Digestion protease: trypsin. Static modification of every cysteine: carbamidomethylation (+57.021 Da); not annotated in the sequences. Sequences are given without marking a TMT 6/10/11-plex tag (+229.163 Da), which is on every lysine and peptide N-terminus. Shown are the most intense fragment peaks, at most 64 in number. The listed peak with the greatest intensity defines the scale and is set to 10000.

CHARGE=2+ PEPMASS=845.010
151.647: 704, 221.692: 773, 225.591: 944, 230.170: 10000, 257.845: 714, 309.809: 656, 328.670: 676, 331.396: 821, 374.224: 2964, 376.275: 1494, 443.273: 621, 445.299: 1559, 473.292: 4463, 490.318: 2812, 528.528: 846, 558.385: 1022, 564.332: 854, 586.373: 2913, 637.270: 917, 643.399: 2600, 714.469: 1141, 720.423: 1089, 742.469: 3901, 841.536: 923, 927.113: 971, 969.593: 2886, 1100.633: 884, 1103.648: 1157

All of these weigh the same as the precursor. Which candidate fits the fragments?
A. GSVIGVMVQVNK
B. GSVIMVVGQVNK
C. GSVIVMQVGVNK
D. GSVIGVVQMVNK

Pick D, GSVIGVVQMVNK. Matches (b and y ions) = 9 for A, 7 for B, 7 for C and 12 for D.

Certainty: 99%
Assignments: cleaved tag at 230.170, b3 at 473.292, b6 at 742.469, b2 at 374.224, b4 at 586.373, b8 at 969.593, y2 at 490.318, b5 at 643.399, a3 at 445.299, y1 at 376.275, y8 at 1103.648, a6 at 714.469, y4 at 720.423, a4 at 558.385, b7 at 841.536, b9 at 1100.633